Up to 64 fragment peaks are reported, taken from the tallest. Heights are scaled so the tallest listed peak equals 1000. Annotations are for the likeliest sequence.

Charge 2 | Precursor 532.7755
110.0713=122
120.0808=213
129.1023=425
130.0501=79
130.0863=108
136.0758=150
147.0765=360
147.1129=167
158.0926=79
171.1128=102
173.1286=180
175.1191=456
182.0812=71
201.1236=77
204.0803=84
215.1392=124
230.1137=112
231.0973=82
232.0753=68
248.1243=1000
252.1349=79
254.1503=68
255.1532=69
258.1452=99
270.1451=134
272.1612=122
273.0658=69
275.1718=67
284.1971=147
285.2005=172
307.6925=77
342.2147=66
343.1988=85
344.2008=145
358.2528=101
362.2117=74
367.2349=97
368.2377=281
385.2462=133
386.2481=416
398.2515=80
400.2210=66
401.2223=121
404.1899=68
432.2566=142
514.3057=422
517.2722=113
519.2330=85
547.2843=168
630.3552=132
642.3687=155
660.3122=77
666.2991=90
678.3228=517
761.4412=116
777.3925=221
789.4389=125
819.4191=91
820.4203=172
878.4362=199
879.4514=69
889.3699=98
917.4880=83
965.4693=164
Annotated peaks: 158.09 is y1-NH3, 175.12 is y1, 258.15 is internal TVG, 270.15 is b3-H2O, 432.26 is y4, 547.28 is y5, 660.31 is y6-H2O, 678.32 is y6, 777.39 is y7, 878.44 is y8, 965.47 is y9
Best hit: VSTVMDTVGR
Assignment confidence: 99%
Modifications: none
Chemical formula: C43H77N13O16S
Matched intensity: 22%
Bond coverage: 7 of 9
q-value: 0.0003
Protein: Complex I assembly factor ACAD9, mitochondrial (ACAD9, Q9H845)
Protein positions: 460-469
Observed mass: 1063.536 Da
Order not shown by the fragments: T7-G9

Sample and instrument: The sample is from Homo sapiens. Conditions of this sample: strain: HEK293T; material: cells; genotype: control vector; treatment: control (empty vector); extract: anti-Flag immunoprecipitation. Proteolysis was carried out with trypsin. Setup: Orbitrap Fusion Lumos, HCD.